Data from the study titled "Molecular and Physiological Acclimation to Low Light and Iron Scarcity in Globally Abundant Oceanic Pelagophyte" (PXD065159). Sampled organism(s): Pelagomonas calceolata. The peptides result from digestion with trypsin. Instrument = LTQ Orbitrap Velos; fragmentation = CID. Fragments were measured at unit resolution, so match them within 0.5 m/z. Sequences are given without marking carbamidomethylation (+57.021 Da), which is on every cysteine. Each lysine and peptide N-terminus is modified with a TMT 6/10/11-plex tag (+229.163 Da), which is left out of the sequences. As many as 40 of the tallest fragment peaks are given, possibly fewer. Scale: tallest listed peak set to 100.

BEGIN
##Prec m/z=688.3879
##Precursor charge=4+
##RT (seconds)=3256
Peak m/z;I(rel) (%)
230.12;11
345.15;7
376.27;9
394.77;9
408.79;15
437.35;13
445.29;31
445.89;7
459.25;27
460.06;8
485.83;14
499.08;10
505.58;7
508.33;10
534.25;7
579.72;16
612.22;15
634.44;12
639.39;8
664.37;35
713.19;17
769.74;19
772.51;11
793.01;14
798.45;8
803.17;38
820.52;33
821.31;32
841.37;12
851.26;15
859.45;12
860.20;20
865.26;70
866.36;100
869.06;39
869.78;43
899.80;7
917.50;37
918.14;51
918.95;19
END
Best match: DKNTPPPSELFLYREEK
Match probability: 0.99
Modified residues: only the fixed ones
Molecular formula: C117[13C]12H203N26[15N]3O36
Share of listed intensity explained: 43%
Cleavages seen: 12 of 16
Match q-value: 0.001
Measured neutral mass: 2749.522 Da
Residues the ladder does not order: K2-N3, P7-E9, Y13-R14
Peak assignments:
| m/z | ion |
|---|---|
| 345.15 | b1 |
| 376.27 | y1 |
| 408.79 | b3++ |
| 459.25 | b4++ |
| 505.58 | y2 |
| 534.25 | y6++ |
| 579.72 | y12+++ |
| 612.22 | y13+++ |
| 634.44 | y3 |
| 639.39 | b8-H2O++ |
| 664.37 | y8++ |
| 713.19 | b9++ |
| 769.74 | b10++ |
| 798.45 | b3-H2O |
| 803.17 | y16+++ |
| 820.52 | y11++ |
| 860.20 | y12-H2O++ |
| 869.06 | y12++ |
| 899.80 | b12++ |
| 917.50 | b4 or y13++ |